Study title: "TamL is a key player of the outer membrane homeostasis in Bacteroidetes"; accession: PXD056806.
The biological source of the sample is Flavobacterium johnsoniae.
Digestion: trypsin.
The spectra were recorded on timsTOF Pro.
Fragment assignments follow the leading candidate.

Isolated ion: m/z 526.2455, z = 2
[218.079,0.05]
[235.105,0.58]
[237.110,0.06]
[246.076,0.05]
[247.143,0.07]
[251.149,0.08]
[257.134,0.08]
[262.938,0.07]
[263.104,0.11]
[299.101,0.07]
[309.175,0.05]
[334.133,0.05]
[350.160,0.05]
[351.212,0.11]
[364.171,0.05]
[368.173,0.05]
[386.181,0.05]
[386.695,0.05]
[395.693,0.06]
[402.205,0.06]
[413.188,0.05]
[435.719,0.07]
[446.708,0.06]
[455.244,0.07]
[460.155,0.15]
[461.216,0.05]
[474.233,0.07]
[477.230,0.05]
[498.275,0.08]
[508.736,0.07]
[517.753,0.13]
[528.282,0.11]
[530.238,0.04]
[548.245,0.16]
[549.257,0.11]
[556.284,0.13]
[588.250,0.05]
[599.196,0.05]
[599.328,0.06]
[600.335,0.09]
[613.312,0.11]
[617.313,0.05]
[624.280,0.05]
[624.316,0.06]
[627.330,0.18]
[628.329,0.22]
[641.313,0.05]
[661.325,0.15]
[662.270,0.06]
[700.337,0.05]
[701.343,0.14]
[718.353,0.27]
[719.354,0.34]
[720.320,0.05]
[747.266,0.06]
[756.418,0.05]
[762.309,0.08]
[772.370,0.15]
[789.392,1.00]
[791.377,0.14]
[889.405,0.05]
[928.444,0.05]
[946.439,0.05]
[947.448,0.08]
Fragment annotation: 548.245 y5, 661.325 y6 +I, 718.353 y7 +G, 789.392 y8 +A, 263.104 b2 +DF, 334.133 b3 +A, 641.313 b6 +GIH, 889.405 b8 +FT, 946.439 b9 +G, 530.238 y5-H2O, 700.337 y7-H2O, 928.444 b9-H2O, 235.105 a2, 613.312 a6, 368.173 internal HFT-H2O, 386.181 internal HFT
Interpretation: DFAGIHFTGS
Match probability: 0.99
Modified residues: none; Formula: C48H66N12O15; Intensity explained: 41%; From protein: L-glutamate gamma-semialdehyde dehydrogenase (SAMN05444388_101152, A0A1M5FX64); Taxon: Flavobacterium johnsoniae; Precursor neutral mass: 1050.476 Da; Cleavage: one end was not made by the enzyme; Order not shown by the fragments: D1-F2, F7-T8